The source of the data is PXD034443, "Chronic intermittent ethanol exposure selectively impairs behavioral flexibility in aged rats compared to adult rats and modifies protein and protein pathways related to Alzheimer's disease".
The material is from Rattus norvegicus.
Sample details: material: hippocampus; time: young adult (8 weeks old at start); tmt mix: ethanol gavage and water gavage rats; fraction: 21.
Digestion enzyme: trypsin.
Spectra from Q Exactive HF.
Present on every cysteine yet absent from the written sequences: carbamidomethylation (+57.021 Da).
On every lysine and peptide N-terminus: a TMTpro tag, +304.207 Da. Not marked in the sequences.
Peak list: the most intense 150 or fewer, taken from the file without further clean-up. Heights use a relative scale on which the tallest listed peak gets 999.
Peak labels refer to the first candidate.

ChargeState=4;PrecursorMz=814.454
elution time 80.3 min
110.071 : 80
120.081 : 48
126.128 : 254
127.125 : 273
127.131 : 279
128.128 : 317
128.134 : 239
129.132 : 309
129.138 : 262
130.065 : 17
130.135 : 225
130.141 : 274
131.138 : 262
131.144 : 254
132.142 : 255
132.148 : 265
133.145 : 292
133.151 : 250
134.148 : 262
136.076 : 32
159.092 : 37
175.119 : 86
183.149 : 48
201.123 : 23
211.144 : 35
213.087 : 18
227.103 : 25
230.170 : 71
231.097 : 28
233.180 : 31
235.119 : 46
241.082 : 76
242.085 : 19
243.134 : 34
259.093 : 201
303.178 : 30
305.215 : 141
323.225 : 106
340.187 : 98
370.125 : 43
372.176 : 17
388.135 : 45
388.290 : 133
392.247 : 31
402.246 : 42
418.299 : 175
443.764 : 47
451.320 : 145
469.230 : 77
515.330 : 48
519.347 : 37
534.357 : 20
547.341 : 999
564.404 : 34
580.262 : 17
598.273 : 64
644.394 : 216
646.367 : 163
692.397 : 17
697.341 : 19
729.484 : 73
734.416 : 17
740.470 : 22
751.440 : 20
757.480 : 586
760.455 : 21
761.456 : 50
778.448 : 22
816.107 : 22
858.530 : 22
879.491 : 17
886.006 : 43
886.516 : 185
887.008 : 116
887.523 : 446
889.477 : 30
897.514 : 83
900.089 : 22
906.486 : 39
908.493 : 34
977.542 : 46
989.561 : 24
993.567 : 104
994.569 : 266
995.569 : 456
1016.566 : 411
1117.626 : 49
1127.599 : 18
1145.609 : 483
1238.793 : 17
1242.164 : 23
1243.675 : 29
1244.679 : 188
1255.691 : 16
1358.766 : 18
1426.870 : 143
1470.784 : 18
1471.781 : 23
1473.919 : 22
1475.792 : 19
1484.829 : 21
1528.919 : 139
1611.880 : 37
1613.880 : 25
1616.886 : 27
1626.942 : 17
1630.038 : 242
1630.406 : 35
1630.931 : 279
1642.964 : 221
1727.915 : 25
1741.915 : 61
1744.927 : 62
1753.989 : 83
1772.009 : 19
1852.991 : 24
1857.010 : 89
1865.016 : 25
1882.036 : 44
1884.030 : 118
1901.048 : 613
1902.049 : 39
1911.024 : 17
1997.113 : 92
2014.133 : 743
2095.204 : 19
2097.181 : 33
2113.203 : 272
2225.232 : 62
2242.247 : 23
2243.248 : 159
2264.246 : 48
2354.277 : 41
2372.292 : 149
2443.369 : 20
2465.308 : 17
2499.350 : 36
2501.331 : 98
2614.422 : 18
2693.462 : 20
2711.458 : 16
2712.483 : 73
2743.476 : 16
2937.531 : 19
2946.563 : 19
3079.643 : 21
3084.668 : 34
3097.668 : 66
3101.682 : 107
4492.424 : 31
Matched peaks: 110.071 Imm-H, 126.128 reporter, 127.125 reporter, 127.131 reporter, 128.128 reporter, 128.134 reporter, 129.132 reporter, 129.138 reporter, 130.135 reporter, 130.141 reporter, 131.138 reporter, 131.144 reporter, 132.142 reporter, 132.148 reporter, 133.145 reporter, 133.151 reporter, 134.148 reporter, 175.119 y(1)+, 303.178 y(2)+, 305.215 intact tag, 340.187 int(EPL), 370.125 int(EEE-H2O), 372.176 int(LEE), 388.135 int(EEE), 402.246 y(3)+, 418.299 b(1)+, 469.230 int(EPLE), 515.330 y(4)+, 519.347 a(2)+, 547.341 b(2)+, 598.273 int(PLEEE), 644.394 b(3)+, 646.367 y(5)+, 697.341 int(PLEEEV), 729.484 a(4)+, 757.480 b(4)+, 858.530 a(5)+, 879.491 y(7)-NH3+, 886.516 b(5)+, 993.567 y(8)+, 1243.675 b(8)+
Proposed peptide: LEPLEEEVIEENTKPHIMLVQR
Certainty: 99%
Monoisotopic mass: 3253.7877 Da; Share of listed intensity explained: 46%; Species: Rattus norvegicus; Measured neutral mass: 3253.787 Da